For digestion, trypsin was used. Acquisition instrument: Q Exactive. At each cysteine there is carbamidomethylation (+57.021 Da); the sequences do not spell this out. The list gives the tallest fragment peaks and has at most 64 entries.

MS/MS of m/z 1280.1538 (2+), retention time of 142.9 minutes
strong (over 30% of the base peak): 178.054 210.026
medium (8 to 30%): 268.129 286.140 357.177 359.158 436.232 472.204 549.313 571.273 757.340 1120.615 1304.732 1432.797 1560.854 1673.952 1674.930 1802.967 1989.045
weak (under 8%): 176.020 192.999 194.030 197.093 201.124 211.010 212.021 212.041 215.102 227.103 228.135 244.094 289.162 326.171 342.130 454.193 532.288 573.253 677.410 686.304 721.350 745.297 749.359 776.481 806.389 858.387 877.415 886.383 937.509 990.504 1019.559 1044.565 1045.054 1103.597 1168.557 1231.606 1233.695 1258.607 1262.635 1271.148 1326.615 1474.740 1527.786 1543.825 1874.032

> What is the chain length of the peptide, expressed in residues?
A total of 23 residues.

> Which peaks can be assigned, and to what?
289.162 y2; 436.232 y3; 549.313 y4; 677.410 y5; 776.481 y6; 1019.559 y8; 1120.615 y9; 1233.695 y10; 1304.732 y11; 1432.797 y12; 1560.854 y13; 1673.952 y14; 1802.967 y15; 1874.032 y16; 937.509 y16++; 1989.045 y17; 1044.565 y18++; 215.102 b2; 286.140 b3; 357.177 b4; 472.204 b5; 571.273 b6; 686.304 b7; 757.340 b8; 886.383 b9; 1326.615 b13; 532.288 y4-NH3; 1103.597 y9-NH3; 1543.825 y13-NH3; 197.093 b2-H2O; 268.129 b3-H2O; 454.193 b5-H2O; 858.387 a9; 1271.148 prec-H2O++; 244.094 internal NE; 359.158 internal TAAD

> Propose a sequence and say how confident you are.
[Acetyl]-ATAADVDAEIQQALTNEVKLFNR
Posterior probability: 0.99
Lower-ranked matches: n/a

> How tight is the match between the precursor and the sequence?
Since the calculated m/z is 1280.1561, the error works out to -1.8 ppm.